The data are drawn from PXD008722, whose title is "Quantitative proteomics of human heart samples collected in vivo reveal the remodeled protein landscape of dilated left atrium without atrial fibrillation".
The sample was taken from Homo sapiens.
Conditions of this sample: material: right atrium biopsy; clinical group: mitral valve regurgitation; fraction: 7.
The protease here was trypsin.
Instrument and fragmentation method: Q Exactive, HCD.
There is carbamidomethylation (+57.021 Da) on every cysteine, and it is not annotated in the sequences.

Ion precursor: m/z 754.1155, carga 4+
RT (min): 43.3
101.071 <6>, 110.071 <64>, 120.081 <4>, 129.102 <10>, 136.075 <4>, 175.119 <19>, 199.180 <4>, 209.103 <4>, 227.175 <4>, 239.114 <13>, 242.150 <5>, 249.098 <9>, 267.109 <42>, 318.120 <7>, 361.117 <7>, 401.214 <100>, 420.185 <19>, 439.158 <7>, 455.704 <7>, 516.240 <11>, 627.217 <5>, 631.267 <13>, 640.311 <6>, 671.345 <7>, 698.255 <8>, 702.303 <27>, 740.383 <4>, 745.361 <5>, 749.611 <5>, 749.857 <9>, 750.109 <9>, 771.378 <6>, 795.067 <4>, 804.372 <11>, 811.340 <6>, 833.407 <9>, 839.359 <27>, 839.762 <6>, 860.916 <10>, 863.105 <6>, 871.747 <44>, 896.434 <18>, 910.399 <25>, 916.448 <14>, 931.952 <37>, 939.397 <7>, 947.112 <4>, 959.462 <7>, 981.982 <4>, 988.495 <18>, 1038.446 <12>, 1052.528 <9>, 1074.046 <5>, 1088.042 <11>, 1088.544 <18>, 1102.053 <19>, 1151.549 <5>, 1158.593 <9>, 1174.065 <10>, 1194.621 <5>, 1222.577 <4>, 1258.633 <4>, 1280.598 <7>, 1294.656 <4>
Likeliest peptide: HECAEALGAIARPACLAALQAHADDPER - 99%
Modifications: only the fixed ones | Theoretical neutral mass: 3012.4294 Da | Precursor mass error: +1.2 ppm | Backbone bonds with an ion: 21 of 27 | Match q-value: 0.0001 | From protein: Deoxyhypusine hydroxylase (DOHH, Q9BU89) | Location: 240-267 | Precursor neutral mass: 3012.433 Da | Stretches of unproven order: G8-A9, I10-R12, P13-C15, P26-E27
Fragment assignments: {"y1+": 175.119, "y3+": 401.214, "y4+": 516.240, "y5+": 631.267, "y6+": 702.303, "y7+": 839.359, "y7++": 420.185, "y8+": 910.399, "y8++": 455.704, "y10+": 1151.549, "y11+": 1222.577, "y21++": 1102.053, "y22++": 1158.593, "y24++": 1258.633, "y25+++": 863.105, "y26+++": 916.448, "y27+++": 959.462, "b2+": 267.109, "b5+": 627.217, "b6+": 698.255, "b7+": 811.340, "b9+": 939.397, "b12++": 640.311, "b15++": 804.372, "b16++": 860.916, "b17++": 896.434, "b18++": 931.952, "b19++": 988.495, "b20++": 1052.528, "b21++": 1088.042, "b22+++": 771.378, "b23+++": 795.067, "b24+++": 833.407, "b25+++": 871.747, "b27+++": 947.112, "b2-H2O+": 249.098, "a2+": 239.114, "precursor-H2O++++": 749.611, "precursor-NH3++++": 749.857, "internal-AH": 209.103, "internal-LQ": 242.150, "internal-ECA": 361.117, "internal-HADD": 439.158, "imm Q": 101.071, "imm H": 110.071, "precursor-NH3++++ M+1": 750.109, "b21++ M+1": 1088.544}